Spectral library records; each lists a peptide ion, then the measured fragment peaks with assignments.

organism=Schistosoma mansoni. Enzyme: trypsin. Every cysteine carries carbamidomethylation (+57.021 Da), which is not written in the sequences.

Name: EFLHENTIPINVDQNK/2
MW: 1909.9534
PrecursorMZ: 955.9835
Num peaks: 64
136.076 30
138.055 15
147.113 30 y1
171.112 9
175.119 39
183.149 12
199.108 9
199.180 9
201.123 15
204.087 17
214.119 9
217.081 16
226.118 25
227.175 14
228.134 13
233.128 18
244.092 11
245.076 15
249.123 14 a2
251.149 10
261.127 17
261.156 21 y2
267.109 21
277.118 12 b2
288.202 11
314.098 14
325.186 27 int(PIN)
331.197 13
332.160 19
347.192 13
372.187 25 b3-H2O
389.214 11 y3
395.205 12
413.215 13
423.233 13
428.251 8
445.274 11
446.263 10
464.189 12
481.257 14
499.264 12 a4
504.239 32 y4
509.252 10 b4-H2O
527.260 24 b4
539.281 19 int(PINVD)
577.272 11
595.283 11
617.333 8
656.303 21 b5
697.359 9
717.354 20 y6
752.345 13
760.379 24
831.437 20
835.374 23
853.387 37 b7-H2O
871.395 13 b7
927.492 100 y8
944.505 10
966.457 35 b8-H2O
984.470 20 b8
1098.581 16
1314.630 19
1430.698 10
Match confidence: 99%

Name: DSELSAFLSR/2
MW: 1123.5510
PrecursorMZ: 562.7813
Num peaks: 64
84.045 14 imm(E-H2O)
84.081 25
86.097 100 imm(L/I)
87.055 5
88.039 6 a1
101.071 8
102.055 13 imm(E)
104.053 3
110.071 18
112.087 3 imm(R-NH3)
120.081 46 imm(F)
129.102 22
130.086 12
136.075 24
141.102 4
147.113 16
149.023 5
155.117 3
157.133 3
173.128 6
175.071 4 a2
175.119 20 y1
183.112 5
183.149 4
185.055 5 b2-H2O
185.164 6
187.144 9
197.128 4
199.071 4
199.180 6
200.139 12
201.123 7
203.066 4 b2
204.134 7
207.112 4
213.159 7
215.138 5
217.081 4
227.175 3
228.134 3
230.078 2
231.112 9
233.164 4
244.165 5
245.126 3 y2-NH3
249.122 8
259.123 4
260.197 5
261.158 2
270.122 2
285.228 4
314.098 6 b3-H2O
315.165 7
317.176 6
331.124 3
369.249 4
377.143 3
466.242 3
522.306 3 y4
525.241 3
593.345 3 y5
680.374 14 y6
793.472 4 y7
1243.616 3
Match confidence: 99%

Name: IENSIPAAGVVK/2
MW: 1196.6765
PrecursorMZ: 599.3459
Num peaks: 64
84.045 15 imm(E-H2O)
84.081 34 imm(K-NH3)
86.097 100 imm(L/I)
87.056 7 imm(N)
88.040 5
101.071 8
102.055 12 imm(E)
106.050 10
110.071 29
120.081 18
129.102 47 y1-H2O
130.086 14 y1-NH3
132.081 4
133.061 9
136.076 24
147.113 20 y1
149.023 7
157.133 15
159.091 19
159.112 9
169.096 4
170.060 10
173.128 7
175.119 16
185.128 6
185.165 7
187.107 4
187.144 16
197.129 4
200.142 6
201.123 10
202.082 4
203.066 7
210.025 4
212.103 7
215.139 24 a2
216.098 8
221.076 7
229.117 6
240.134 13 int(PAA)
243.133 16 b2
245.075 4
246.180 5 y2
255.148 13
257.124 4
258.144 8
259.122 7
272.175 11
285.228 6
297.155 14 int(PAAG)
299.135 4
313.115 4
314.096 5
332.107 5
368.229 10
373.166 6
396.223 17 int(PAAGV)
402.275 4 y4
426.197 6 b4-H2O
439.219 4
473.309 6 y5
495.292 7 int(PAAGVV)
641.397 33 y7
899.360 4
Match confidence: 99%

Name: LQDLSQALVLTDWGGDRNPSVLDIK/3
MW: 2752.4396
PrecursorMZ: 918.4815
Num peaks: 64
197.129 22
198.087 10
199.180 14
201.123 49
213.159 36
215.139 18
216.098 32
225.122 22 b2-NH3
228.134 12
229.117 24
242.149 50 b2
244.092 41
251.150 12
260.196 62 y2
268.165 20
284.198 13 int(ALV)
287.135 34 int(SQA)
311.171 11
340.151 28 b3-NH3
357.176 100 b3
375.224 12 y3
400.220 20 int(LSQA)
426.197 16
488.309 13 y4
515.247 24
628.341 29
728.880 16 y13 2+
764.375 12
837.413 11
864.419 16
886.469 26
890.434 16
977.499 26
1011.487 15
1035.556 16
1042.600 10
1090.578 20 y20-NH3 2+
1091.554 15
1197.577 58
1226.592 11
1227.607 17
1270.659 20
1271.673 24
1286.660 15
1309.622 18
1312.603 22
1343.738 31
1413.653 15
1414.643 25
1422.699 15
1456.750 35 y13
1522.770 12
1526.719 32
1571.779 16 y14
1625.793 14
1626.785 20
1672.827 24 y15
1739.858 16
1785.884 88
1809.905 13
1884.980 18 y17
1998.060 27 y18
2253.103 46
2284.181 20 y21
Match confidence: 90%